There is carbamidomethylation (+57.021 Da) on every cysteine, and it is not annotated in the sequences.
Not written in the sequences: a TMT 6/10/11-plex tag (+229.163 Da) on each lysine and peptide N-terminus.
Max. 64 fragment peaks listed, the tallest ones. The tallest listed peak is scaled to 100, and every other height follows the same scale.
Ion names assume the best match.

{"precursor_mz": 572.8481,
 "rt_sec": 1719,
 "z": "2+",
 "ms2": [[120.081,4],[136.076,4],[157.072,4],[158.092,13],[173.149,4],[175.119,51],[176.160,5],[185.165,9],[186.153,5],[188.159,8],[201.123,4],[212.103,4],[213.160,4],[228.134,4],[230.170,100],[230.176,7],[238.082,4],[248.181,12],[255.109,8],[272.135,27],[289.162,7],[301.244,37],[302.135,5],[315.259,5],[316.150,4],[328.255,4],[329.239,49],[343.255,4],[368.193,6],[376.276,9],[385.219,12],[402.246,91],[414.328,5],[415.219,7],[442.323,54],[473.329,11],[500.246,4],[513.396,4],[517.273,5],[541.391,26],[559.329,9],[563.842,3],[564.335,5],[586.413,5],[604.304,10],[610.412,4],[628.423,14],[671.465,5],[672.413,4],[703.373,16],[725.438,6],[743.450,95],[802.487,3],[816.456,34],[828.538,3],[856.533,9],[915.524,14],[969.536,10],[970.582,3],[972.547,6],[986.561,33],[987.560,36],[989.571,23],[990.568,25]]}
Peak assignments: 158.09 [y1-NH3] | 175.12 [y1] | 185.17 [int. LV-CO] | 213.16 [int. LV] | 228.13 [int. LN] | 230.17 [intact tag] | 272.14 [y2-NH3] | 289.16 [y2] | 301.24 [a1] | 302.14 [int. VSD] | 316.15 [int. SDL] | 329.24 [b1] | 385.22 [y3-NH3] | 402.25 [y3] | 414.33 [a2] | 415.22 [int. LVSD] | 442.32 [b2] | 500.25 [y4-NH3] | 513.40 [a3] | 517.27 [y4] | 541.39 [b3] | 563.84 [prec-H2O^2] | 564.34 [prec-NH3^2] | 604.30 [y5] | 610.41 [b4-H2O] | 628.42 [b4] | 703.37 [y6] | 725.44 [b5-H2O] | 743.45 [b5] | 816.46 [y7] | 828.54 [a6] | 856.53 [b6] | 970.58 [b7]
Likeliest peptide: VLVSDLNR (99%)
PTMs: only the fixed ones; Calculated mass: 1143.6815 Da; Precursor error: +0.2 ppm; Cleavages seen: 7 of 7; Protein match: RCG45495, isoform CRA_a (Golga2, A6JU51); Location: 76-83; Precursor neutral mass: 1143.682 Da

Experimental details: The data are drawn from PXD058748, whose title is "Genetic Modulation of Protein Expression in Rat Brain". The sample comes from Rattus norvegicus. Experimental condition: material: whole brain. The proteins had been digested by trypsin. Instrument: Orbitrap Fusion (fragmentation by HCD).